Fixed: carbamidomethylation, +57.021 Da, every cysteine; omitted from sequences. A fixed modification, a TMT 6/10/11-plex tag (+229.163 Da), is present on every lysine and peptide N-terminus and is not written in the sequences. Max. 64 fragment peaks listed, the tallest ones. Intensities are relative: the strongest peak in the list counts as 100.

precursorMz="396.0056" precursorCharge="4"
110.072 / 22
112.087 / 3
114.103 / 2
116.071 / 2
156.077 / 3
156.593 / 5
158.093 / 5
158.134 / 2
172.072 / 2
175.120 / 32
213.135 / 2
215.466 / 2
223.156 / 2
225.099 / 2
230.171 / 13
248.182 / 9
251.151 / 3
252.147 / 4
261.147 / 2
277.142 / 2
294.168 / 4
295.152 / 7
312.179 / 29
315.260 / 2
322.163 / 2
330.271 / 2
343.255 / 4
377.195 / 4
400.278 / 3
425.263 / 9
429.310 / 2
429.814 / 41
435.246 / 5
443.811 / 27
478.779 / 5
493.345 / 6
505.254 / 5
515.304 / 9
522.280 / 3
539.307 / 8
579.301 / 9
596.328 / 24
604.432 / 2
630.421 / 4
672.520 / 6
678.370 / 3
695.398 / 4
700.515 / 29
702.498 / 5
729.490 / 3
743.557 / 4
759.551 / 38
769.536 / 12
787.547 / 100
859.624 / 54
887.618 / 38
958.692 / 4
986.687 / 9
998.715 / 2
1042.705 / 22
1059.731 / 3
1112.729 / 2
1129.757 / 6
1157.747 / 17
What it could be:
  LKSVVGNLHR, confident
PTMs: only the fixed ones
Molecular formula: C65[13C]8H127N19[15N]2O17
Explained intensity: 63%
Backbone bonds with an ion: 9 of 9
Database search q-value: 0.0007
Precursor neutral mass: 1579.993 Da
Order not shown by the fragments: none
Assignments:
- immonium H, 110.072
- immonium R-NH3, 112.087
- y2^2+, 156.593
- y1-NH3, 158.093
- int GN, 172.072
- y1, 175.120
- y3^2+, 213.135
- int LH-CO, 223.156
- intact tag, 230.171
- int LH, 251.151
- y2-H2O, 294.168
- y2-NH3, 295.152
- y2, 312.179
- a1, 315.260
- b1, 343.255
- y3, 425.263
- b4^2+, 443.811
- b5^2+, 493.345
- y4-NH3, 522.280
- y4, 539.307
- y5-NH3, 579.301
- y5, 596.328
- a2, 672.520
- y6-NH3, 678.370
- y6, 695.398
- b2, 700.515
- a3, 759.551
- b3-H2O, 769.536
- b3, 787.547
- b6, 1042.705

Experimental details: Taxonomy: Homo sapiens. Recorded for this sample: strain: iPSC line with NKX2-1 GFP and SFTPC tdTomato reporters; material: iPSC-derived alveolar epithelial type 2 cells; genotype: doxycycline-inducible KRAS G12D in AAVS1; extract: whole proteome; tmt mix: doxycycline vs vehicle. The peptides come from proteins digested with trypsin. MS/MS acquired on Q Exactive HF-X. Fragment m/z values are singly charged equivalents where a charge could be assigned, and as recorded otherwise.